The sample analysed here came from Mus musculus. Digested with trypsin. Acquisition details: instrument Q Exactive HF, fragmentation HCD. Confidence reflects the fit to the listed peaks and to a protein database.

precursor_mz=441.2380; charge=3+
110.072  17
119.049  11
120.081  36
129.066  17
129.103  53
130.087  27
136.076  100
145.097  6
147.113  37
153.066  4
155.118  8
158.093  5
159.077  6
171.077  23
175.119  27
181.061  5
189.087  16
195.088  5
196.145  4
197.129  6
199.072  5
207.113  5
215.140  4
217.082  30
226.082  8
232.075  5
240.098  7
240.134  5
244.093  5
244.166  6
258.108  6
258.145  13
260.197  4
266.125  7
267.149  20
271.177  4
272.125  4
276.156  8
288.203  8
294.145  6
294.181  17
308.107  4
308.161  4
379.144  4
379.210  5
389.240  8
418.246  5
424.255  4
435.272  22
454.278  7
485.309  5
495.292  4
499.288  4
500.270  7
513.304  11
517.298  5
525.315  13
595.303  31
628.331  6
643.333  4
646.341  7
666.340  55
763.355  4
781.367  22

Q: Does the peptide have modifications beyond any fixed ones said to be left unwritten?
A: No.

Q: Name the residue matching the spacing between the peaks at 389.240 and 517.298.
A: The spacing comes out at 128.058. That corresponds to glutamine (Q), residue mass 128.059.

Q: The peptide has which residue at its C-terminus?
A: Lysine [K].

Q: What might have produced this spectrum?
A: KLAEAYEQIEK
Confidence: 0.99

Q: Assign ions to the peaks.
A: {"129.103": "y1-H2O", "130.087": "y1-NH3", "136.076": "immonium Y", "147.113": "y1", "258.145": "y2-H2O", "272.125": "int(AEA)", "276.156": "y2", "389.240": "y3", "424.255": "b4-H2O", "485.309": "a5", "495.292": "b5-H2O", "499.288": "y4-H2O", "500.270": "y4-NH3", "513.304": "b5", "517.298": "y4", "628.331": "y5-H2O", "646.341": "y5"}
Further peaks fit a co-eluting peptide: TDAC[+57.0215]FIR, charge 2, m/z 441.71; its peaks: y1 175.119, b2 217.082, y2 288.203, y3 435.272, y4 595.303, y5 666.340, y6 781.367